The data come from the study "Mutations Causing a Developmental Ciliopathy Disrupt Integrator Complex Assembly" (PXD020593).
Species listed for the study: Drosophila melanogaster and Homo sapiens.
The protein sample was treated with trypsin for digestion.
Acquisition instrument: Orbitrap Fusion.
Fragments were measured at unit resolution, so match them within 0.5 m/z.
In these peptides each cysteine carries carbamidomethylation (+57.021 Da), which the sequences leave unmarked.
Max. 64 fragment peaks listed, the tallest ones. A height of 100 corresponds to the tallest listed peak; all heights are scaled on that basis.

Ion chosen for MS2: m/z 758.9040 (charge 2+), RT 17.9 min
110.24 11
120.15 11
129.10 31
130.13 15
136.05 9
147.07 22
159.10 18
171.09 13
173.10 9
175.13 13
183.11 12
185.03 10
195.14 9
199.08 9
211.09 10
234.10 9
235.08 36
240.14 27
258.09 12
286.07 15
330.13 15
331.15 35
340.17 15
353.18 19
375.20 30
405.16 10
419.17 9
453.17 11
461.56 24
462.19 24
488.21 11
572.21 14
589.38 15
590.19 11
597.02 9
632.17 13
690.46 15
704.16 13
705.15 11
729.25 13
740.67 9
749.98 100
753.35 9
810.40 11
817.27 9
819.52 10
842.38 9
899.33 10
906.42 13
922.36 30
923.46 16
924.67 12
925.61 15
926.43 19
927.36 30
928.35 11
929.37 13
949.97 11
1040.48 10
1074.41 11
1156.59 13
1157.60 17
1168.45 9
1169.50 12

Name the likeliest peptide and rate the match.
HPLELPTPTAEPSK - 99%

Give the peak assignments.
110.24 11 ?
120.15 11 ?
129.10 31 y1-H2O
130.13 15 ?
136.05 9 ?
147.07 22 y1
159.10 18 ?
171.09 13 ?
173.10 9 ?
175.13 13 ?
183.11 12 ?
185.03 10 ?
195.14 9 ?
199.08 9 ?
211.09 10 ?
234.10 9 y2
235.08 36 b2
240.14 27 ?
258.09 12 ?
286.07 15 ?
330.13 15 b3-H2O
331.15 35 y3
340.17 15 ?
353.18 19 ?
375.20 30 ?
405.16 10 ?
419.17 9 ?
453.17 11 ?
461.56 24 ?
462.19 24 ?
488.21 11 ?
572.21 14 b5-H2O
589.38 15 ?
590.19 11 ?
597.02 9 ?
632.17 13 y6
690.46 15 y13++
704.16 13 ?
705.15 11 ?
729.25 13 y7
740.67 9 ?
749.98 100 prec-H2O++
753.35 9 ?
810.40 11 ?
817.27 9 ?
819.52 10 ?
842.38 9 ?
899.33 10 ?
906.42 13 ?
922.36 30 ?
923.46 16 ?
924.67 12 ?
925.61 15 ?
926.43 19 ?
927.36 30 y9
928.35 11 y9 iso1
929.37 13 ?
949.97 11 ?
1040.48 10 y10
1074.41 11 ?
1156.59 13 ?
1157.60 17 ?
1168.45 9 ?
1169.50 12 y11

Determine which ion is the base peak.
What appears at m/z 749.98 is prec-H2O++, namely the whole peptide after loss of water.